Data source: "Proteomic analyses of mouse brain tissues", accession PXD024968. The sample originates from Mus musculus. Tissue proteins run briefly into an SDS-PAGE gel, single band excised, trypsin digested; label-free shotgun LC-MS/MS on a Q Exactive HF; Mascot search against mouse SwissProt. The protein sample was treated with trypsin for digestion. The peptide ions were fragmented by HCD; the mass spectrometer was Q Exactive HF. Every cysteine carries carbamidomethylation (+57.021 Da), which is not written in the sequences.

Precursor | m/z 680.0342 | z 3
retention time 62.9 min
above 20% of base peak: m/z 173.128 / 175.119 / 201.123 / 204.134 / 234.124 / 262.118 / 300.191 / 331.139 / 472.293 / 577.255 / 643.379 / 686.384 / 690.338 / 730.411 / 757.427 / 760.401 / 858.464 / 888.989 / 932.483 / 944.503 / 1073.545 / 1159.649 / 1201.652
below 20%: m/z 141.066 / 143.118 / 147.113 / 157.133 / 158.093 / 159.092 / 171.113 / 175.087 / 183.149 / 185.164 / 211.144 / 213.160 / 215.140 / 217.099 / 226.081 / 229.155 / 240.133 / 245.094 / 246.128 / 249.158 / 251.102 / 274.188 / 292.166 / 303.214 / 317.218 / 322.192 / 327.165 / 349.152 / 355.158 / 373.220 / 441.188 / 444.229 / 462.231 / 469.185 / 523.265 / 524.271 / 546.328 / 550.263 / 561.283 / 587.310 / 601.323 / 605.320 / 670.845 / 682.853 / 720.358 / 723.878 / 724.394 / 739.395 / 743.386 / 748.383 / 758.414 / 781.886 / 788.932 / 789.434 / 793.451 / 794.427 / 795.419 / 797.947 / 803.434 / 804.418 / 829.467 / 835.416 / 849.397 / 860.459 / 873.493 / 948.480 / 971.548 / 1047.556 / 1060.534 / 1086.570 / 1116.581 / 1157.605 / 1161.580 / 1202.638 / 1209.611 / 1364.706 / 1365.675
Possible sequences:
1) NFSLVLYKEDVSPGTAIGK, 99%
Mods: none | Elemental formula: C93H148N22O29 | Share of listed intensity explained: 38% | Bonds covered: 15 of 18 | Protein: Nebulin (Q9JL90) | Protein's organism: Mus musculus | Observed mass: 2037.081 Da | Order taken from the database: N1-F2, G14-A16
What each peak is: {"147.113": "y(1)", "204.134": "y(2)", "317.218": "y(3)", "546.328": "y(6)", "643.379": "y(7)", "322.192": "y(7)^2", "730.411": "y(8)", "829.467": "y(9)", "944.503": "y(10)", "1073.545": "y(11)", "1201.652": "y(12)", "601.323": "y(12)^2", "1364.706": "y(13)", "682.853": "y(13)^2", "739.395": "y(14)^2", "788.932": "y(15)^2", "888.989": "y(17)^2", "262.118": "b(2)", "349.152": "b(3)", "462.231": "b(4)", "1209.611": "b(10)", "605.320": "b(10)^2", "300.191": "y(3)-NH3", "245.094": "b(2)-NH3", "331.139": "b(3)-H2O", "444.229": "b(4)-H2O", "234.124": "a(2)", "327.165": "int PGTA", "789.434": "y(15)^2 13C"}
Further peaks fit a co-eluting peptide: SLADLTAVDVPTR, charge 2, m/z 679.37; its peaks: y(1) 175.119, b(2) 201.123, y(3) 373.220, y(6) 686.384, y(8) 858.464, y(9) 971.548